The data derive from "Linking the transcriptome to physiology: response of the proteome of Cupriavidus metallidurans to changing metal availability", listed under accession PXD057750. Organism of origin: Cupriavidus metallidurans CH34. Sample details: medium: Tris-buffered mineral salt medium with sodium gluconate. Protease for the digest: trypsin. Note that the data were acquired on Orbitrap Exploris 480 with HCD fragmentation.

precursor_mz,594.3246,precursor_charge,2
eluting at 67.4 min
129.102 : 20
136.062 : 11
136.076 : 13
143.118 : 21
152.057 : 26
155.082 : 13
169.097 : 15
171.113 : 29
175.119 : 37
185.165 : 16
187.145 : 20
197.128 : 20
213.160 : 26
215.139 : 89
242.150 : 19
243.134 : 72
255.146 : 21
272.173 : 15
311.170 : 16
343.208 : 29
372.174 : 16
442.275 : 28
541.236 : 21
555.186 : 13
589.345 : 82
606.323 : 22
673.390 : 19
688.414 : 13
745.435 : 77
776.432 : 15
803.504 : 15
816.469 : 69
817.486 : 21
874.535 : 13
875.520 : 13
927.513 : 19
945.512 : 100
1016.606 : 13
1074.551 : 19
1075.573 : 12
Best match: LEEAGVFVAPR [99%]
Modified residues: none
Bond coverage: 10 of 10
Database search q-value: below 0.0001
Protein's organism: Cupriavidus metallidurans
Observed mass: 1186.635 Da
Residues whose order the peaks leave open: none
Peak identities: y1 at 175.119 | y2 at 272.173 | y3 at 343.208 | y4 at 442.275 | y5 at 589.345 | y6 at 688.414 | y7 at 745.435 | y8 at 816.469 | y9 at 945.512 | y10 at 1074.551 | b2 at 243.134 | b3 at 372.174 | y2-NH3 at 255.146 | y9-H2O at 927.513 | a2 at 215.139 | VA-CO internal at 143.118 | AP internal at 169.097 | VA internal at 171.113